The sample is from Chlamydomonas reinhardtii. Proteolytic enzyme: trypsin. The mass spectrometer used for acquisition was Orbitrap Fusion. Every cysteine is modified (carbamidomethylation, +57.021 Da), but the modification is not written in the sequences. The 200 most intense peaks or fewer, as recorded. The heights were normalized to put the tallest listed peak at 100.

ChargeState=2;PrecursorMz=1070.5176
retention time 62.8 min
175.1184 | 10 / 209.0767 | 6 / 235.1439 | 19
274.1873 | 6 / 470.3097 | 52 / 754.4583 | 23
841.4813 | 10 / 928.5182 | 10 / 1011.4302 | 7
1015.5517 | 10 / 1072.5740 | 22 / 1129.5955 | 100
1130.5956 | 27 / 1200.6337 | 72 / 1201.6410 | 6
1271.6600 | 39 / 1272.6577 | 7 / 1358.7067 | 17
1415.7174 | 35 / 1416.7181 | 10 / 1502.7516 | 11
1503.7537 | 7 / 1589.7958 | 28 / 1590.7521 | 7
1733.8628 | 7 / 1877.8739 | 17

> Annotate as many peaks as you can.
y1: 175.1184
y2: 274.1873
y4: 470.3097
y8: 754.4583
y9: 841.4813
y10: 928.5182
y11: 1015.5517
y12: 1072.5740
y13: 1129.5955
y14: 1200.6337
y15: 1271.6600
y16: 1358.7067
y17: 1415.7174
y18: 1502.7516
y19: 1589.7958
y21: 1733.8628
y23: 1877.8739
b12: 1011.4302
a2: 235.1439
y13 13C: 1130.5956
y14 13C: 1201.6410
y15 13C: 1272.6577
y17 13C: 1416.7181
y18 13C: 1503.7537

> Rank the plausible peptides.
YVGSGSSSGSAAGGSSSGGGLPVVR
P(correct): 99%